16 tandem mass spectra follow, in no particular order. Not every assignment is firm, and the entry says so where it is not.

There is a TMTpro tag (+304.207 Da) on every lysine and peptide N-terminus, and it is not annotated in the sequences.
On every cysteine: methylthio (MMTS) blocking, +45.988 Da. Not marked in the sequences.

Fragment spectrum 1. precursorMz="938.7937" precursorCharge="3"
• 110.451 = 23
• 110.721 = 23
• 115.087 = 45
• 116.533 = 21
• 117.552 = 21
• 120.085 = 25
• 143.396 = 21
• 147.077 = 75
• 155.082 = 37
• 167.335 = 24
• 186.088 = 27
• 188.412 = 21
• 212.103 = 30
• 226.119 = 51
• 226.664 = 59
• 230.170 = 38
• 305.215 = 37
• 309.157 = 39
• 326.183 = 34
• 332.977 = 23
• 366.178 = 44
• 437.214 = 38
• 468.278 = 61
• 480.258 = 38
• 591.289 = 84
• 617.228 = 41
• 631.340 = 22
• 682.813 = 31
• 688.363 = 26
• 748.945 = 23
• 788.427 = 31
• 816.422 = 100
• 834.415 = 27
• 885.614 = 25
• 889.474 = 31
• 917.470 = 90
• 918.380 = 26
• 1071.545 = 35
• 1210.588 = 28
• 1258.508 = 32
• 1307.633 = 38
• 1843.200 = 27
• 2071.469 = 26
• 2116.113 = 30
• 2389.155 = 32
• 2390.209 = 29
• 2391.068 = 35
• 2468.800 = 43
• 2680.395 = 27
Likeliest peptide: YYGQTPGPGGPQPPPTQQGQQQAQ (0.90)
Calculated mass: 2813.3694 Da; Precursor error: -3.6 ppm; Precursor neutral mass: 2813.359 Da; Specificity: one end was not made by the enzyme
Fragment annotation:
147.077: y1
212.103: GPG internal
305.215: whole tag
309.157: PGPG internal
366.178: PGPGG internal
437.214: PGGPQ internal
468.278: b1
631.340: b2
688.363: b3
788.427: a4
816.422: b4
889.474: a5
917.470: b5
1071.545: b7
1210.588: y11
1307.633: y12

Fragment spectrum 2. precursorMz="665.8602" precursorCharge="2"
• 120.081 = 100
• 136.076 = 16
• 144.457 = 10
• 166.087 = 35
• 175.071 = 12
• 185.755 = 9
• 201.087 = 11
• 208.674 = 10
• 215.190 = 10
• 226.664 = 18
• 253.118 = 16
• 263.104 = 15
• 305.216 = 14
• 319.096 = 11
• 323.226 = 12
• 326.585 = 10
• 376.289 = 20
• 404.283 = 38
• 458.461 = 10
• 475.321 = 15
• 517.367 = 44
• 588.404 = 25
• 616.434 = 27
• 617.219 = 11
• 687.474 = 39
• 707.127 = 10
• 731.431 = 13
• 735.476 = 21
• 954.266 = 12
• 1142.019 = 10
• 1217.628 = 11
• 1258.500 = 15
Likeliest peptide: VIVAEFDSF (0.99)
Calculated mass: 1329.7141 Da; Precursor error: -6.2 ppm; Precursor neutral mass: 1329.706 Da; Specificity: one end was not made by the enzyme
Fragment annotation:
120.081: F immonium
166.087: y1
201.087: AE internal
253.118: y2
263.104: FD internal
305.216: whole tag
376.289: a1
404.283: b1
517.367: b2
616.434: b3
687.474: b4

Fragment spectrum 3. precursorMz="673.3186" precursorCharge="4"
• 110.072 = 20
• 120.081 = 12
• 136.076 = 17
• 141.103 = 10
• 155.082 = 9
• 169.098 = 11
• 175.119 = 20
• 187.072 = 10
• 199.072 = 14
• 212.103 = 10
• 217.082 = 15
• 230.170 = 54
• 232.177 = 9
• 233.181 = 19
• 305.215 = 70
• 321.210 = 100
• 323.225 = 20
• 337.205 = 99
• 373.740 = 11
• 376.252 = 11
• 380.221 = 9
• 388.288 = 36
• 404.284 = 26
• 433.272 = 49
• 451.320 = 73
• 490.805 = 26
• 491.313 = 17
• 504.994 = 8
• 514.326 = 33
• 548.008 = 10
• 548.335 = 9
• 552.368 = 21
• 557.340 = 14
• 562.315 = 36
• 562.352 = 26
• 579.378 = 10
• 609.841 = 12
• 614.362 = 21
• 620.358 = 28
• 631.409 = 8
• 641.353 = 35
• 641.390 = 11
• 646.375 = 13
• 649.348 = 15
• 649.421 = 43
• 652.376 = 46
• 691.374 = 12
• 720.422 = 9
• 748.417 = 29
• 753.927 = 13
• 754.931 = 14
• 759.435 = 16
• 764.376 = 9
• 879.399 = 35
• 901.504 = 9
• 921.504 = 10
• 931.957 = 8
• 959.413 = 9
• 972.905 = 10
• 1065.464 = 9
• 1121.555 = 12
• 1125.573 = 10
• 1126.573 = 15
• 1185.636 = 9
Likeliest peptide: QESDDADEDYGRDSGPPTK (0.99)
Calculated mass: 2689.2600 Da; Precursor error: -5.5 ppm; Precursor neutral mass: 2689.245 Da; Specificity: one end was not made by the enzyme
Fragment annotation:
136.076: Y immonium
305.215: whole tag
373.740: y4++
433.272: b1
451.320: y1
552.368: y2
562.315: b2
609.841: y9++
631.409: y3-H2O
649.348: b3
649.421: y3
691.374: y10++
764.376: b4
879.399: b5
972.905: b15++
1065.464: b7

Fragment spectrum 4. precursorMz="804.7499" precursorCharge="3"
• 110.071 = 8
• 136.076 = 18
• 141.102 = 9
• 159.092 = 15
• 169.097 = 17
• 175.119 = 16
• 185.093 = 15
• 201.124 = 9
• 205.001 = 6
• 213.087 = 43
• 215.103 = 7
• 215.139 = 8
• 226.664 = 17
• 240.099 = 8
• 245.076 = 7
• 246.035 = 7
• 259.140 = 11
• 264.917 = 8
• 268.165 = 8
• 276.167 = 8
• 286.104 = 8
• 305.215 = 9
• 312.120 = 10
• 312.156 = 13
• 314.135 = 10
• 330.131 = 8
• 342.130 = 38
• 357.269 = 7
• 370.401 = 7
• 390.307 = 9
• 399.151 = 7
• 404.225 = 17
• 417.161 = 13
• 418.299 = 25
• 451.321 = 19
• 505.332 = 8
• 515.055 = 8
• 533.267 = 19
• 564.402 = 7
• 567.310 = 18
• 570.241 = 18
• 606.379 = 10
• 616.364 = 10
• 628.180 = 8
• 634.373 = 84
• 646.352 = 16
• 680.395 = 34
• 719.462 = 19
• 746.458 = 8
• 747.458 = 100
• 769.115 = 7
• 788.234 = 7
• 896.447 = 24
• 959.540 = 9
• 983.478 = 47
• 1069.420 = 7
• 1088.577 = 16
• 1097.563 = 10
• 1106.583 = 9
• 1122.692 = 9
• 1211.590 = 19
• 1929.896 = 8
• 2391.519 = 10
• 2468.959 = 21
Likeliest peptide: ISELPDEIDISSYIEQTR (0.99)
Calculated mass: 2411.2392 Da; Precursor error: -4.7 ppm; Precursor neutral mass: 2411.228 Da; Specificity: one end was not made by the enzyme
Fragment annotation:
136.076: Y immonium
175.119: y1
185.093: PD-CO internal
201.124: IS internal
213.087: PD internal
245.076: DE internal
259.140: y2-NH3
276.167: y2
305.215: whole tag
342.130: PDE internal
390.307: a1
404.225: y3
418.299: b1
505.332: b2
533.267: y4
570.241: PDEID internal
606.379: a3
616.364: b3-H2O
634.373: b3
646.352: y5
719.462: a4
747.458: b4
896.447: y7
959.540: b6
983.478: y8
1088.577: b7
1211.590: y10

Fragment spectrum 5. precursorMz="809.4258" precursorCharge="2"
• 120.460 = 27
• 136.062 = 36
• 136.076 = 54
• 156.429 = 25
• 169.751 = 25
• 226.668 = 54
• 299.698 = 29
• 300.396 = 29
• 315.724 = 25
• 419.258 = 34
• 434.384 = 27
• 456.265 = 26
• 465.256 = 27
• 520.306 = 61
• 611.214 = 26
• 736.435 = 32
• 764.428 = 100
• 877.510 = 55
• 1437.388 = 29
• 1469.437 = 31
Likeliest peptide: NTPFLYDLVMT (0.70)
Precursor neutral mass: 1616.837 Da
Fragment annotation:
136.076: Y immonium
419.258: b1
520.306: b2
736.435: a4
764.428: b4
877.510: b5

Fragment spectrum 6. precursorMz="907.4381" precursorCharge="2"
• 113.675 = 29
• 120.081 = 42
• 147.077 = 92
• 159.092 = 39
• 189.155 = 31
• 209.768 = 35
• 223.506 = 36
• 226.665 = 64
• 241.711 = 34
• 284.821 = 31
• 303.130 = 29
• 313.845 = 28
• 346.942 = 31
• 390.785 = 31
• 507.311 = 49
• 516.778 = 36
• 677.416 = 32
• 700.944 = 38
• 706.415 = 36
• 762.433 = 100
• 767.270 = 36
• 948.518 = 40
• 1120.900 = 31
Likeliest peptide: TTPTGWTLDQCIQ (0.75)
Precursor neutral mass: 1812.862 Da
Fragment annotation:
147.077: y1
159.092: W immonium
507.311: b2
762.433: b5
948.518: b6

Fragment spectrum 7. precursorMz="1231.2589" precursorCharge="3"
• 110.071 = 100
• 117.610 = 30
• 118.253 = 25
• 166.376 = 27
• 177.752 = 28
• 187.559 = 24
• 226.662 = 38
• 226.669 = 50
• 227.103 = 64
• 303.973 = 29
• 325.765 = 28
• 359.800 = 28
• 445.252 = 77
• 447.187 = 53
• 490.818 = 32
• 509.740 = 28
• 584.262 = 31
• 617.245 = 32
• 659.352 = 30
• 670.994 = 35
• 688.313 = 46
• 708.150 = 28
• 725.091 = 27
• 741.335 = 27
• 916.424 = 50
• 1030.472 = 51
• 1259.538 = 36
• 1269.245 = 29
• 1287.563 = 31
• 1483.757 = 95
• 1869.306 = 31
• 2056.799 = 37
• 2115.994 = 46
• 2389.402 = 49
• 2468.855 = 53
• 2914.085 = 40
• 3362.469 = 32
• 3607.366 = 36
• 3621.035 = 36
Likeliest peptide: CFSIDNPGYEPEVVAVHPGGDTVAIGGVDGNVR as its M+1 isotope (0.60)
Precursor neutral mass: 3690.755 Da (M+1 peak)
Fragment annotation:
110.071: H immonium
445.252: y4
447.187: PGYE internal
659.352: y6
688.313: b3
916.424: b5
1030.472: b6
1483.757: y16

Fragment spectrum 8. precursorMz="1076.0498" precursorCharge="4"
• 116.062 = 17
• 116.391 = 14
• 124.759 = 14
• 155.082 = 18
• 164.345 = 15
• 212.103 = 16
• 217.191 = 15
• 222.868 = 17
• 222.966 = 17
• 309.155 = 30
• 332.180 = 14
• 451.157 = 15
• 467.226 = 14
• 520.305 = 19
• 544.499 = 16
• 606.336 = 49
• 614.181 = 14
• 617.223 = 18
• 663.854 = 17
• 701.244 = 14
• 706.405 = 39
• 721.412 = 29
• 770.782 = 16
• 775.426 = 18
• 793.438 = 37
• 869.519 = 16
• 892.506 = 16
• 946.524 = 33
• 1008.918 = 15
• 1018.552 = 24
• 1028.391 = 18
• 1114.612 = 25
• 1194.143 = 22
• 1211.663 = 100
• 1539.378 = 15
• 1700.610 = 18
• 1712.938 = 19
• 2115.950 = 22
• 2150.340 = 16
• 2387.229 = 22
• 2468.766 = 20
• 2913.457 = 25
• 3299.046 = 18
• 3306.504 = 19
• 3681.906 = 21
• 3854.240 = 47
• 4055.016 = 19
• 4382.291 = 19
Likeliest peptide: SQSVSVSGPGPGPGPGLCPGPNVLLNQQN(+0.98)PPAPQPQHLAR (0.65) or SQSVSVSGPGPGPGPGLCPGPN(+0.98)VLLNQQNPPAPQPQHLAR (0.10) or SQSVSVSGPGPGPGPGLCPGPNVLLN(+0.98)QQNPPAPQPQHLAR (0.05) or SQSVSVSGPGPGPGPGLCPGPNVLLNQQNPPAPQPQHLAR as its M+1 isotope (0.05)
The 1 Da shift has two readings: isotope or deamidation.
Precursor neutral mass: 4300.170 Da
Fragment annotation for the first candidate:
155.082: GP internal
212.103: PN internal
309.155: GPGP internal
520.305: b2
606.336: y11++
663.854: y12++
706.405: b4
721.412: y6
775.426: b5-H2O
793.438: b5
892.506: b6
946.524: y8
1018.552: b8-H2O
1114.612: y10
1194.143: y22++
1211.663: y11

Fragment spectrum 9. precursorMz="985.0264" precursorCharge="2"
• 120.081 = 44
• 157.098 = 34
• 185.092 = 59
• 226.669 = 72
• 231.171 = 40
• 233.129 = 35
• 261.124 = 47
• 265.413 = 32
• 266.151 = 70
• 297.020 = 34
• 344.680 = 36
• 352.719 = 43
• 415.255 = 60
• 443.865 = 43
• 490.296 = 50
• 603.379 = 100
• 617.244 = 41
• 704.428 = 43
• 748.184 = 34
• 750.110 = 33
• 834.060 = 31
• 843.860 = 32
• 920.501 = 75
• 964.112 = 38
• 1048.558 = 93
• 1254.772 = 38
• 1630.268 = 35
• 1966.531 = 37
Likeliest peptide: GQLTTDQVFPYPSVL (0.99)
Calculated mass: 1968.0529 Da; Precursor error: -7.4 ppm; Precursor neutral mass: 1968.038 Da; Specificity: one end was not made by the enzyme
Fragment annotation:
120.081: F immonium
231.171: y2
415.255: y4
490.296: b2
603.379: b3
704.428: b4
920.501: b6
1048.558: b7

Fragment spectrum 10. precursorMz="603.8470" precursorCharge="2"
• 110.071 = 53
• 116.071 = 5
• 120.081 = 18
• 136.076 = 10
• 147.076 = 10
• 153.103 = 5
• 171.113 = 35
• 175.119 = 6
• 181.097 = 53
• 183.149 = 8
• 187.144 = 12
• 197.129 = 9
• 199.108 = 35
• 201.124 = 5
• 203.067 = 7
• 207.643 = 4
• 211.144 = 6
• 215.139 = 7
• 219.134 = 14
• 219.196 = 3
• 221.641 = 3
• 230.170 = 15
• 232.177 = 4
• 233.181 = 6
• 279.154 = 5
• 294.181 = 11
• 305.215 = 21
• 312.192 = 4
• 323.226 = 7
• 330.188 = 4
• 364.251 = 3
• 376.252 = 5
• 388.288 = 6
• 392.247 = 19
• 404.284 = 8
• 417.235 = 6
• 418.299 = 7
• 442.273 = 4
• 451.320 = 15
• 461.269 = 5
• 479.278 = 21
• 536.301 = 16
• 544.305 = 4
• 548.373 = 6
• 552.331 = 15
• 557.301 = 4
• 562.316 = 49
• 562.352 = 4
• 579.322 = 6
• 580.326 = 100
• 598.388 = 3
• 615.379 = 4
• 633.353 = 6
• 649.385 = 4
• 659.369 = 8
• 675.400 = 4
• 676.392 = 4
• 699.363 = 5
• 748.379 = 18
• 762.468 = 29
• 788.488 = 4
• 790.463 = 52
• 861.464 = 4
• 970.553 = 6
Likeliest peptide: SSTPLPTIS (0.98)
Calculated mass: 1205.6828 Da; Precursor error: -2.8 ppm; Precursor neutral mass: 1205.679 Da; Specificity: one end was not made by the enzyme
Fragment annotation:
201.124: y2-H2O
219.134: y2
294.181: TPL-H2O internal
305.215: whole tag
312.192: TPL internal
364.251: a1
392.247: b1
417.235: y4
461.269: b2-H2O
479.278: b2
552.331: a3
562.316: b3-H2O
580.326: b3
659.369: b4-H2O
762.468: a5
790.463: b5
970.553: b7-H2O

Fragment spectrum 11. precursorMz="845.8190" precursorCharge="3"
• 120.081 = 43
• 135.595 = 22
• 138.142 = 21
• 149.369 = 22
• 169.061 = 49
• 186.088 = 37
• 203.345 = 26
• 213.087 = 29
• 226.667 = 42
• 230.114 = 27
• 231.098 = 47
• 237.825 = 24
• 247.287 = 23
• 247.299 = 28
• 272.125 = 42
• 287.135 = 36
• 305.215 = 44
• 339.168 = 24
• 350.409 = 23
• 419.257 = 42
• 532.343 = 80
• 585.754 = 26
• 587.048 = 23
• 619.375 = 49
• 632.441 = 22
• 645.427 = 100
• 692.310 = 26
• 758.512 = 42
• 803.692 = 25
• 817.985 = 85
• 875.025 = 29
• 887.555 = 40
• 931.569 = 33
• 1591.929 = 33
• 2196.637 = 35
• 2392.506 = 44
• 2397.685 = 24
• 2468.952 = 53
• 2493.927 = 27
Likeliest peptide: NIILEEGKEILVGDVGQT (0.90)
Calculated mass: 2534.4453 Da; Precursor error: -4.0 ppm; Precursor neutral mass: 2534.435 Da; Specificity: one end was not made by the enzyme
Fragment annotation:
230.114: y2-H2O
231.098: y2-NH3
272.125: VGD internal
287.135: y3-H2O
305.215: whole tag
419.257: b1
532.343: b2
619.375: EGK internal
645.427: b3
758.512: b4
817.985: b9++
887.555: b5

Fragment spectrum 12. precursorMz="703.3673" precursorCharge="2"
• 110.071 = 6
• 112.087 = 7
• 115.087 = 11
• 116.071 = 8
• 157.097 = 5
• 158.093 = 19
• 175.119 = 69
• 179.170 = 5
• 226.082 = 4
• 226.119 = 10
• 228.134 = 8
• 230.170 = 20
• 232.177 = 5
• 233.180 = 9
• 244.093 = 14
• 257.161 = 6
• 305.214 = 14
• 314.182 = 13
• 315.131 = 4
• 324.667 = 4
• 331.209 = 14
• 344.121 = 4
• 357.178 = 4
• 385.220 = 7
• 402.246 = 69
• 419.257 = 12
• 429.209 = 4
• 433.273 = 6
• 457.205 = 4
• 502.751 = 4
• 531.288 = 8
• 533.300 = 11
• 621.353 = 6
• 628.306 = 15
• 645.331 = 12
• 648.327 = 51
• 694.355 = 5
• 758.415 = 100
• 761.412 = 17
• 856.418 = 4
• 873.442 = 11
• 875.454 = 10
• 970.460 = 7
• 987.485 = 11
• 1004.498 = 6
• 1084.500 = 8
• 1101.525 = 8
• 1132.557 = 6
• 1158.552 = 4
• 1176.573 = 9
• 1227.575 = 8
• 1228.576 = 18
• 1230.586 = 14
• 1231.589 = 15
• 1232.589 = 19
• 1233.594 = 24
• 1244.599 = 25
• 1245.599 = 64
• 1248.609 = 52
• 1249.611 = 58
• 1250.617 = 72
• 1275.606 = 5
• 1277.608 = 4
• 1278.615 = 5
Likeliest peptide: NNDINEAGVR (0.99)
Calculated mass: 1404.7282 Da; Precursor error: -5.8 ppm; Precursor neutral mass: 1404.720 Da; Specificity: one end was not made by the enzyme
Fragment annotation:
112.087: R-NH3 immonium
157.097: GV internal
158.093: y1-NH3
175.119: y1
226.082: NE-H2O internal
228.134: IN internal
244.093: NE internal
257.161: y2-NH3
305.214: whole tag
314.182: y3-NH3
315.131: NEA internal
331.209: y3
357.178: INE internal
385.220: y4-NH3
402.246: y4
419.257: b1
457.205: NDIN internal
531.288: y5
533.300: b2
628.306: y6-NH3
645.331: y6
648.327: b3
758.415: y7
761.412: b4
856.418: y8-NH3
873.442: y8
875.454: b5
970.460: y9-NH3
987.485: y9
1004.498: b6
1132.557: b8

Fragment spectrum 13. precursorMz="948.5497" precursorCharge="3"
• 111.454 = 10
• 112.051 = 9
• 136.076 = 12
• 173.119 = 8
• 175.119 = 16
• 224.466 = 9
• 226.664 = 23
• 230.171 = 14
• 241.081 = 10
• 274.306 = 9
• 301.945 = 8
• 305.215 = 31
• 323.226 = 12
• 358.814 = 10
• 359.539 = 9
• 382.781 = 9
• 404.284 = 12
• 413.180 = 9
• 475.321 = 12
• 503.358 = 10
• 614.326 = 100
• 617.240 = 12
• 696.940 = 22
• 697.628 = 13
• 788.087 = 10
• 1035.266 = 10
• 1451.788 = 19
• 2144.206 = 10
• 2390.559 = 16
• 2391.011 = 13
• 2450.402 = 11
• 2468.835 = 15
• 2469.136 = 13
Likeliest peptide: VVEVTKQPAIISQLDPVNER (0.90)
Calculated mass: 2842.6413 Da; Precursor error: -4.9 ppm; Precursor neutral mass: 2842.627 Da; Specificity: one end was not made by the enzyme
Fragment annotation:
175.119: y1
305.215: whole tag
404.284: b1
614.326: y5
696.940: b7++
1451.788: y13

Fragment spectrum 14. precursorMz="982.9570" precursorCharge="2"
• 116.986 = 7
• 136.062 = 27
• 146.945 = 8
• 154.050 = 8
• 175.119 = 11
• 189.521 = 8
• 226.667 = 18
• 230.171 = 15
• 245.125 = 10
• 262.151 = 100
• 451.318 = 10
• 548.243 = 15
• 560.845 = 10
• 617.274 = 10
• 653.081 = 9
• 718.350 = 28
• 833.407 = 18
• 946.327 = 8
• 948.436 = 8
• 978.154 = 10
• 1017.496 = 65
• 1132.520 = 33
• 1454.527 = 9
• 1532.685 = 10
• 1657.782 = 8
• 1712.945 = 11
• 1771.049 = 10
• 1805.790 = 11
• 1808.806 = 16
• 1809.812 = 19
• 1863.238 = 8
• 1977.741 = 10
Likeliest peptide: M(+15.99)DRYMDAWNTVSR (0.20) or MDRYM(+15.99)DAWNTVSR (0.10)
The site of the modification is ambiguous.
Precursor neutral mass: 1963.899 Da
Fragment annotation for the first candidate:
175.119: y1
245.125: y2-NH3
262.151: y2
948.436: y8
1017.496: b5
1132.520: b6

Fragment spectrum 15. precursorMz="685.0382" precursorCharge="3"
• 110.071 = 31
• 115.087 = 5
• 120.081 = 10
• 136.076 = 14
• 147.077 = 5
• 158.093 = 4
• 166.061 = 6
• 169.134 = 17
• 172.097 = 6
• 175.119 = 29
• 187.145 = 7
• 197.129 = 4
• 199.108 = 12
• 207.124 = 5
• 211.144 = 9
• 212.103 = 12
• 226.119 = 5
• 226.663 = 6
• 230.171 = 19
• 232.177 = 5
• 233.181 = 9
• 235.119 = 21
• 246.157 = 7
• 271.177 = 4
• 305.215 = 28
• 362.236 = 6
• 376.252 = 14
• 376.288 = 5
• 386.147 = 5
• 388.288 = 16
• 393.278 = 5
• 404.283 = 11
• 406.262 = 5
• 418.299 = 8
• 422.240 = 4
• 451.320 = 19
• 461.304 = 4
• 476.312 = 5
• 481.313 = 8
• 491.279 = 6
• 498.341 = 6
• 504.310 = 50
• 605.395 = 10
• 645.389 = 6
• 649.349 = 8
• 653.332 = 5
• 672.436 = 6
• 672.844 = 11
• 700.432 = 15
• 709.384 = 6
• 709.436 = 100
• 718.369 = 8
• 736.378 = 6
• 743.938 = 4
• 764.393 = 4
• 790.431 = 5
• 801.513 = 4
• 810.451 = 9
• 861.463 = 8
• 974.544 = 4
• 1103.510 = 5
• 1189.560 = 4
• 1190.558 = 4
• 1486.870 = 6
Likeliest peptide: VKDCEDPNPLIR (0.65)
Precursor neutral mass: 2052.093 Da
Fragment annotation:
158.093: y1-NH3
175.119: y1
271.177: y2-NH3
305.215: whole tag
376.288: a1
404.283: b1
422.240: PNPL internal
476.312: b3++
481.313: y4-NH3
498.341: y4
672.844: b6++
709.436: y6

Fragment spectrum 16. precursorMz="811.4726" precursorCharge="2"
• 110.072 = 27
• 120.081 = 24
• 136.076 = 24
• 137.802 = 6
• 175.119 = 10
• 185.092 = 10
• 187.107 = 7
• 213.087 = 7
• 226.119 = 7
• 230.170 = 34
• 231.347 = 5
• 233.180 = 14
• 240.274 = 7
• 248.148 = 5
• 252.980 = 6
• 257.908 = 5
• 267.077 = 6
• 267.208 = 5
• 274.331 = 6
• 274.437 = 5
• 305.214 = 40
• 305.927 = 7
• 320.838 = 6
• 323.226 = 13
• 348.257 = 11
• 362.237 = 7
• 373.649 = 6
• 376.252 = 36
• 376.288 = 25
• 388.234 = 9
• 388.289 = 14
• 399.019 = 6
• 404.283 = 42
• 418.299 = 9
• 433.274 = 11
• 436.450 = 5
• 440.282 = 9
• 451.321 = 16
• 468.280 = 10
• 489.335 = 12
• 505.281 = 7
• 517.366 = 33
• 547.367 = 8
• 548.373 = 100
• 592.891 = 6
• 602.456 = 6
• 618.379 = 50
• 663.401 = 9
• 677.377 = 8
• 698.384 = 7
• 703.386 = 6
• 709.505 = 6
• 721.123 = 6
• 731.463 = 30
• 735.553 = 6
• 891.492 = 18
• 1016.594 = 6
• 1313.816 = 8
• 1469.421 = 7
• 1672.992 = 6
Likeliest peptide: AIELPMDPK (0.99)
Calculated mass: 1620.9406 Da; Precursor error: -6.1 ppm; Precursor neutral mass: 1620.931 Da; Specificity: one end was not made by the enzyme
Fragment annotation:
305.214: whole tag
348.257: a1
376.252: b1
451.321: y1
489.335: b2
548.373: y2
618.379: b3
663.401: y3
731.463: b4
891.492: y5

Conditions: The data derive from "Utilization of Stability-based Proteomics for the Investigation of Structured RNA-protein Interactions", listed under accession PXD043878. The sample derives from Homo sapiens. The sample: strain: LNCaP; material: nuclear lysate. Protease used: trypsin. Fragmentation by HCD; spectra measured on Orbitrap Exploris 480.